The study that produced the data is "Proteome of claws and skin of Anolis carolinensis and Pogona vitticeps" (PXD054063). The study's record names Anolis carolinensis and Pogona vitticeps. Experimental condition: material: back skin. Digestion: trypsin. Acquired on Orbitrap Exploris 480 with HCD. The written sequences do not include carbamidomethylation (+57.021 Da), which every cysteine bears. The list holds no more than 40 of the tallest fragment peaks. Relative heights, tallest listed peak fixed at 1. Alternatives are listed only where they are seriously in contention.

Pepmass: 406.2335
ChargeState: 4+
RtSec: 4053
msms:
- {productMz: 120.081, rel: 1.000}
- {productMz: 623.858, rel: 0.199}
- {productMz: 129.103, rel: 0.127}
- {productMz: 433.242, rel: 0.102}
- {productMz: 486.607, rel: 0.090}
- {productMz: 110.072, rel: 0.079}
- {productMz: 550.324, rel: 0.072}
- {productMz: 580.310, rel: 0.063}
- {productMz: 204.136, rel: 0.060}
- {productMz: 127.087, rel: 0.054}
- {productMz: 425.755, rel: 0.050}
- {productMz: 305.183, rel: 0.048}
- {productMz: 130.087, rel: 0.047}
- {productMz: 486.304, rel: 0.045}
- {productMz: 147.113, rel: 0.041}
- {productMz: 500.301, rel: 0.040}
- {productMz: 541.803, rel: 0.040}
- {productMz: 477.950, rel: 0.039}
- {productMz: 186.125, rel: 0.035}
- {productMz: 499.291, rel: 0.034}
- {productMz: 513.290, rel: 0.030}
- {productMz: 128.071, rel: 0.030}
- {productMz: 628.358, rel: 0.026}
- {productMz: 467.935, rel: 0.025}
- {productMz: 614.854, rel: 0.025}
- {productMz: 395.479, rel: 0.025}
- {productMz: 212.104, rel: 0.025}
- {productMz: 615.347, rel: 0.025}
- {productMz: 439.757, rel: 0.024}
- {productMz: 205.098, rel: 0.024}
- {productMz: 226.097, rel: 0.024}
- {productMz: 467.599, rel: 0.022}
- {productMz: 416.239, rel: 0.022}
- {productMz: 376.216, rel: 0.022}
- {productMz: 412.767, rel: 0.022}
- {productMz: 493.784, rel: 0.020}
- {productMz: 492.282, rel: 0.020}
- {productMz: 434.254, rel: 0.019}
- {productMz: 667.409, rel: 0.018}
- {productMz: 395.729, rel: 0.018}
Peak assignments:
y1 +K: 147.113
y2 +G: 204.136
y3 +T: 305.183
y4 +A: 376.216
y5 +G: 433.242
y6 +F: 580.310
y9++ +RIH: 493.784
y10++ +I: 550.324
y13+++ +GK[Carbamyl]F: 492.282
b2 +FG: 205.098
b10+++: 416.239
y1-H2O: 129.103
y1-NH3: 130.087
y2-H2O: 186.125
y11-H2O++: 614.854
y11-NH3++: 615.347
b8-NH3++: 513.290
imm(H): 110.072
imm(F): 120.081
Candidate peptides: {"FGK[Carbamyl]FIRIHFGATGK": "likely", "[Carbamyl]-FGKFIRIHFGATGK": "unlikely"}
Too few site-determining ions to place the modification firmly.
Precursor neutral mass: 1620.905 Da